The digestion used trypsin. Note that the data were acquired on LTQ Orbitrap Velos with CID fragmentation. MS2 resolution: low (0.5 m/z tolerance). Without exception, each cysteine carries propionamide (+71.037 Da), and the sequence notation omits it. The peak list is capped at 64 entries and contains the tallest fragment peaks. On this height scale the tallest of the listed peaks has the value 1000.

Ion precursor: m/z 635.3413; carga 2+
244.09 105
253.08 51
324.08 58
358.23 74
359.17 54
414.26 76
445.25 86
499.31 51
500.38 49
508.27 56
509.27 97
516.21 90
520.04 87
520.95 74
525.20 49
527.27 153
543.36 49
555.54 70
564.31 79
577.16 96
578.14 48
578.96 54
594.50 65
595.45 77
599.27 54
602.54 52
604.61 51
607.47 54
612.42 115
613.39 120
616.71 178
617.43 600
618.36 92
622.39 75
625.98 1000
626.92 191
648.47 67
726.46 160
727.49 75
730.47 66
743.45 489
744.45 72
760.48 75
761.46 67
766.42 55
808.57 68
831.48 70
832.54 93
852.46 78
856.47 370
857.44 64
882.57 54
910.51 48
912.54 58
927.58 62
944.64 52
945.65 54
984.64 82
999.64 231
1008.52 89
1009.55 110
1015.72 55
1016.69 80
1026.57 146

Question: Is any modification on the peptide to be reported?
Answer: No modifications to list.

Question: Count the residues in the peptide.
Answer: It contains 13 residues.

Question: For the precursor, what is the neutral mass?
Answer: (m/z − 1.00728) × 2 = 1268.668 Da.

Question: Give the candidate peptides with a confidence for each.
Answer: IGDGALINASNPK (confident)

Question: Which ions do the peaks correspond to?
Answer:
* 244.09 = y2
* 358.23 = y3
* 414.26 = b5
* 445.25 = y4
* 509.27 = b6-H2O
* 516.21 = y5
* 527.27 = b6
* 613.39 = y6-NH3
* 622.39 = b7-H2O
* 625.98 = parent-H2O++
* 726.46 = a8 or y7-NH3
* 743.45 = y7
* 744.45 = y7 isotope
* 856.47 = y8
* 857.44 = y8 isotope
* 910.51 = y9-NH3
* 912.54 = b10
* 927.58 = y9
* 984.64 = y10
* 1008.52 = b11-H2O
* 1009.55 = b11-NH3
* 1026.57 = b11